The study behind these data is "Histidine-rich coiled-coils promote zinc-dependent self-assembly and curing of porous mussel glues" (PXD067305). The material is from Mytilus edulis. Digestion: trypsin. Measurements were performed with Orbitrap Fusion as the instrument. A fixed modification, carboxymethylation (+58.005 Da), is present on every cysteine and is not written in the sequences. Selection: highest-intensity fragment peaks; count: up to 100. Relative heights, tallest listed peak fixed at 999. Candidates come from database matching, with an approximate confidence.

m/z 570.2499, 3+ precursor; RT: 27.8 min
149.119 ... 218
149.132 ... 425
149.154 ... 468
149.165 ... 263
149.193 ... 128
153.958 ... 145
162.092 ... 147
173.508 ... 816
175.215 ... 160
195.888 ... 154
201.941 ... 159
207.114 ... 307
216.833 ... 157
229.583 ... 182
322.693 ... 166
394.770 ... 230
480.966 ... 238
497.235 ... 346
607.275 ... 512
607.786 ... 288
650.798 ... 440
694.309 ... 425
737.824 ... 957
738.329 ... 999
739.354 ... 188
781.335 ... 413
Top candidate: FSSSSGYGGGSSRVCGR
Probability: 90%
Elemental formula: C68H105N23O27S | Monoisotopic mass: 1707.7271 Da | Precursor mass error: +0.5 ppm | Bonds covered: 6 of 16 | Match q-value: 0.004 | Order not fixed by the main ion series: G6-Y7, G8-R17
Peak assignments:
207.11: a2
497.24: y10 2+
607.28: y12 2+
650.80: y13 2+
694.31: y14 2+
737.82: y15 2+
738.33: y15 2+ isotope
781.34: y16 2+